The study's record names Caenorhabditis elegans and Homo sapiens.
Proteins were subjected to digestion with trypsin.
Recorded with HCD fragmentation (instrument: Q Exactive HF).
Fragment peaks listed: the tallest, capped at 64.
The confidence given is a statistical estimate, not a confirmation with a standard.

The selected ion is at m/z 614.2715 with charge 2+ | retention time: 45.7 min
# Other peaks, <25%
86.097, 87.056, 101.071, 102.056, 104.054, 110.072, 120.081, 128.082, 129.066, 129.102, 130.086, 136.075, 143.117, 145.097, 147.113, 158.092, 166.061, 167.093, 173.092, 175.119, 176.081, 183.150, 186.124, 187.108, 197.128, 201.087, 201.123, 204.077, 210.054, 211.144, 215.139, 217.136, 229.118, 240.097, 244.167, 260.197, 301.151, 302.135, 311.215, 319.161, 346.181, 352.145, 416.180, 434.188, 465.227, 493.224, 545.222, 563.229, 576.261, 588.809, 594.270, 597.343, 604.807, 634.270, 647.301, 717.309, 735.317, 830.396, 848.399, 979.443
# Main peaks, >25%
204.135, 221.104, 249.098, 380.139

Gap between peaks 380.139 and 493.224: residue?
The spacing comes out at 113.085. That corresponds to leucine or isoleucine (L/I), residue mass 113.084.

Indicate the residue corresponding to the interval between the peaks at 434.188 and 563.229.
Difference 129.041, in line with glutamate (E) (residue mass 129.043).

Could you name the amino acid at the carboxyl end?
Lysine (K).

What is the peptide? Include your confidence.
[Gln->pyro-Glu]-QHMLTAEDDGK (secure)

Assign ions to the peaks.
249.098	b2
380.139	b3
221.104	a2
204.135	y2
735.317	y7
129.102	y1-H2O
319.161	y3
147.113	y1
848.399	y8
634.270	y6
434.188	y4
110.072	immonium H
86.097	immonium L/I
493.224	b4
576.261	b5-H2O
130.086	y1-NH3
563.229	y5
979.443	y9
352.145	a3
186.124	y2-H2O
465.227	a4
102.056	immonium E
545.222	y5-H2O
173.092	internal-TA
101.071	immonium Q
717.309	y7-H2O
302.135	y3-NH3
187.108	y2-NH3
830.396	y8-H2O
416.180	y4-H2O
594.270	b5
145.097	internal-TA-CO
201.087	internal-AE
647.301	b6-H2O
197.128	internal-LT-H2O
215.139	internal-LT
104.054	immonium M
301.151	y3-H2O
346.181	internal-MLT

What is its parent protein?
Up-regulated in Daf-2 domain-containing protein (pud-1.2, G5EET8, Caenorhabditis elegans), residues 114 to 124.